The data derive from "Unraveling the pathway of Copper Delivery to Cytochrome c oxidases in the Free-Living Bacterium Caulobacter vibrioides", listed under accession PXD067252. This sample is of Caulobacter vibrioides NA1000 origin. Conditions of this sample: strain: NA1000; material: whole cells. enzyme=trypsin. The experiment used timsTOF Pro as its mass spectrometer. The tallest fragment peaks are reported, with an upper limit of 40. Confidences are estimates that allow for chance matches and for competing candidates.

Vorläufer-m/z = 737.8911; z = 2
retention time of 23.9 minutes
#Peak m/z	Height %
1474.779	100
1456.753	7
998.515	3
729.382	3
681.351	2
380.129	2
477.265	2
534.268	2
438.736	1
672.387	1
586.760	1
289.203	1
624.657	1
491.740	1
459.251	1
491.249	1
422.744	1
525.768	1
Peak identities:
* 672.387 = y5
* 998.515 = y8 +PND
* 681.351 = y11++ +IYS
* 477.265 = b4
* 491.249 = y8-NH3++
* 534.268 = y9-H2O++
* 729.382 = parent-NH3++
* 1474.779 = parent
Leading candidate: LIYSPNDNNRIR (fairly high)
Monoisotopic mass: 1473.7688 Da
Precursor mass error: -0.8 ppm
Matched intensity: 86%
Source protein: TonB-dependent outer membrane channel HutA (hutA, A0A0H3CA06)
Organism: Caulobacter vibrioides
Measured neutral mass: 1473.768 Da
Stretches of unproven order: I2-S4, P5-D7, N8-R12